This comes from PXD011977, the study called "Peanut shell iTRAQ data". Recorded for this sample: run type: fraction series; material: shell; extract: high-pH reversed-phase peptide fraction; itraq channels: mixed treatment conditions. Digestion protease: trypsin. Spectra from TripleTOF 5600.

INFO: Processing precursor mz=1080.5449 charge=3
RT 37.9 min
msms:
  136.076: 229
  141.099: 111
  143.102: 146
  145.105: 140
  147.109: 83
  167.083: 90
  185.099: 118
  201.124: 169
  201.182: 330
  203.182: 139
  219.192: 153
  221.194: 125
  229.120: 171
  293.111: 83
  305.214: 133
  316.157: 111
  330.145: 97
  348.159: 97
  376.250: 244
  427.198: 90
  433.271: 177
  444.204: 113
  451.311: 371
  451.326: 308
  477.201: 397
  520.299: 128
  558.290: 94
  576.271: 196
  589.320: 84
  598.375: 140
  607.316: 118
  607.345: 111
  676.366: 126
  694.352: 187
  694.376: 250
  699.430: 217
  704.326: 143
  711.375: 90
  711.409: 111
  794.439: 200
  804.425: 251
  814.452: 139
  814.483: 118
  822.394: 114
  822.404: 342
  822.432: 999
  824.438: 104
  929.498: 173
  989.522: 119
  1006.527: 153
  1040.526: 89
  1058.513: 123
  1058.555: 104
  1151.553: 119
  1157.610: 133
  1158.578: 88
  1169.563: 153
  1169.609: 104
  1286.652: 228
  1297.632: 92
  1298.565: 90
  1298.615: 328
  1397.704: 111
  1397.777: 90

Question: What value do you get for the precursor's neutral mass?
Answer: The value is 3238.613 Da, the product of (m/z − 1.00728) and 3.

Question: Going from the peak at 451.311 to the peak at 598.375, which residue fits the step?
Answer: It works out to 147.064, which fits phenylalanine (F) (residue mass 147.068).

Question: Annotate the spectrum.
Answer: 451.311: y1 +K(itraq8) | 598.375: y2 +F | 699.430: y3 +T | 814.452: y4 +D | 929.498: y5 +D | 1058.513: y6 +E | 1157.610: y7 +V | 1286.652: y8 +E | 376.250: b1 +(itraq8)-A | 433.271: b2 +G | 520.299: b3 +S | 607.345: b4 +S | 694.376: b5 +S | 822.432: b6 +Q | 1006.527: b8 +PS | 1169.563: b9 +Y | 1298.615: b10 +E | 1397.704: b11 +V | 1040.526: y6-H2O | 589.320: b4-H2O | 676.366: b5-H2O | 804.425: b6-H2O | 1151.553: b9-H2O | 201.124: SL internal | 229.120: EV internal | 293.111: YE internal | 477.201: PSYE internal | 576.271: PSYEV internal | 704.326: PSYEVQ internal | 136.076: imm Y | 305.214: tag ion

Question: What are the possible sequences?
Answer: (itraq8)-AGSSSQPSYEVQSLDIEVEDDTFK(itraq8) (prob. 99%)

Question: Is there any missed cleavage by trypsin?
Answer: The peptide contains none.

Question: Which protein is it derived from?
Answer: Uncharacterized protein (Ahy_B03g062802, A0A444ZVR5), residues 508 to 531.